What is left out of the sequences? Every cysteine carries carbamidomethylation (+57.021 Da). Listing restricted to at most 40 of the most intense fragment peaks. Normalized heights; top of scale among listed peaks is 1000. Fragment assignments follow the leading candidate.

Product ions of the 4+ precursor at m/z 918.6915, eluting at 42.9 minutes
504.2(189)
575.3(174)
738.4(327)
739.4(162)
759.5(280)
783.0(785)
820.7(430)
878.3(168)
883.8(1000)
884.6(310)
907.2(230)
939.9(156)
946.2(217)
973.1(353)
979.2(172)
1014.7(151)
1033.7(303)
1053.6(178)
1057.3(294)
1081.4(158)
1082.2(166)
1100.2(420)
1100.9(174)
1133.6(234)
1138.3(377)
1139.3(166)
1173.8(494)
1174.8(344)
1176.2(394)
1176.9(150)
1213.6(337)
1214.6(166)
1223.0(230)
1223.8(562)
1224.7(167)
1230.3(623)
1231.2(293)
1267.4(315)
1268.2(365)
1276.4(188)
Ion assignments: 504.2 (y4); 575.3 (y5); 738.4 (y6); 739.4 (y6 isotope); 783.0 (b21^3); 820.7 (b22^3); 1053.6 (y9); 1081.4 (b19^2); 1100.2 (b29^3); 1138.3 (b20^2); 1173.8 (b21^2); 1176.2 (b31^3); 1213.6 (y10); 1214.6 (y10 isotope); 1230.3 (b22^2)
Assignment: DRDYVASVENELKPMLEDGIAICDTVYAEVEK (90%)
Molecular formula: C158H251N39O57S2
Calculated mass: 3670.7382 Da
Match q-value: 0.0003
Order not shown by the fragments: D1-G19, D24-V26, V30-E31

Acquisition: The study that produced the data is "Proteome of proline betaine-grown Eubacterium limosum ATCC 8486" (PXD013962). Sample origin: Eubacterium limosum. Sample conditions: strain: ATCC 8486; material: cells; medium: defined medium with 50 mM proline betaine; treatment: growth substrate proline betaine. Digestion enzyme: trypsin. For these measurements the instrument was Orbitrap Fusion. Fragment m/z values are accurate only to about 0.5.